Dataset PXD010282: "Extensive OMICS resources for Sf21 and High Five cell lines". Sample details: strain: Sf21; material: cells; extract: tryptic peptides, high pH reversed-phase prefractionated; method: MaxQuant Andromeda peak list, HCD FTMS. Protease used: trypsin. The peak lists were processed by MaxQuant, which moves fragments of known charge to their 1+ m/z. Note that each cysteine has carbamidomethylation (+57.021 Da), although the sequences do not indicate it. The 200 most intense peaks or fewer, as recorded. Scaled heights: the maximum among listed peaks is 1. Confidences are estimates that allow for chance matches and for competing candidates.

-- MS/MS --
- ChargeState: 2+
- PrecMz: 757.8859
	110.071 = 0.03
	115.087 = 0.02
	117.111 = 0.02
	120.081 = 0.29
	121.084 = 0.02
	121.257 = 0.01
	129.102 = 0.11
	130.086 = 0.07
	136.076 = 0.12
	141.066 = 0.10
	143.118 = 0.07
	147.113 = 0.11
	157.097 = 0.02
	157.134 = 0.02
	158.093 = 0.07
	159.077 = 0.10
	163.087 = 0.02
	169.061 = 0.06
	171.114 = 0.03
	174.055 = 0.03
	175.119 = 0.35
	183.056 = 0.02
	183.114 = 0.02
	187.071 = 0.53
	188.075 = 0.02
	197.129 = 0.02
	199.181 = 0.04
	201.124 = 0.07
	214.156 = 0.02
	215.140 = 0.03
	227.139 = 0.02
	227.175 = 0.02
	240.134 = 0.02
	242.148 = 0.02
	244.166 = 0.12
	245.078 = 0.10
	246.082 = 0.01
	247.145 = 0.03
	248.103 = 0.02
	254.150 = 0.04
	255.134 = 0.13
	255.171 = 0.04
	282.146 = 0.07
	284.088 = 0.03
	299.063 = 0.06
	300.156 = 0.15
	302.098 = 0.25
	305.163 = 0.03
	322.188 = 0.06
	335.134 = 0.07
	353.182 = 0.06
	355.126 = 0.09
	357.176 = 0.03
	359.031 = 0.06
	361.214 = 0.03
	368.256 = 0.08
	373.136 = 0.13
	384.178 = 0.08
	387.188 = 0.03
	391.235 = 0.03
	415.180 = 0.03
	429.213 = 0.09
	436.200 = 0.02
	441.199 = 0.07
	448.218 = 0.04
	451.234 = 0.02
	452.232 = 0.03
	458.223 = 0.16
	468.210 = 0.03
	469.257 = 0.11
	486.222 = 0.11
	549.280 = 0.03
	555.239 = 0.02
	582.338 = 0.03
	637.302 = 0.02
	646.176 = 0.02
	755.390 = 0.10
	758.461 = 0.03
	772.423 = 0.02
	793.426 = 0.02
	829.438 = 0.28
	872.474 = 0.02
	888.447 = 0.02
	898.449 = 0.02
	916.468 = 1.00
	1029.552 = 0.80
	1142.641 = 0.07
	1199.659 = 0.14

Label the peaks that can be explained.
916.468 y7, 1029.552 y8, 187.071 b2, 175.119 y1, 120.081 immonium F, 829.438 y6, 302.098 int DEG, 458.223 a5, 300.156 int EGL, 1199.659 y10, 373.136 b4, 469.257 y3, 486.222 b5, 245.078 int DE, 159.077 a2, 755.390 y5-17, 355.126 b4-18, 143.118 int GL-28, 158.093 y1-17, 1142.641 y9, 282.146 int EGL-18, 201.124 int IS, 335.134 int SGW(+3.99), 169.061 b2-18, 322.188 y2, 199.181 int LI-28, 448.218 int ISGW(+3.99), 452.232 y3-17, 415.180 int DEGL, 582.338 y4, 468.210 b5-18, 171.114 int GL, 284.088 int DEG-18, 305.163 y2-17, 188.075 b2 M+1, 772.423 y5, 121.084 immonium F M+1, 227.175 int LI, 451.234 int W(+3.99)LF, 898.449 y7-18, 183.114 int IS-18, 248.103 int GW(+3.99), 246.082 int DE M+1

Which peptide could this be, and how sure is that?
1. ADEGLISGW(+3.99)LFFR (prob. 90%)

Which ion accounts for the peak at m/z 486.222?
m/z 486.222 is due to b5, that is, the first 5 residues (ADEGL), charge 1+.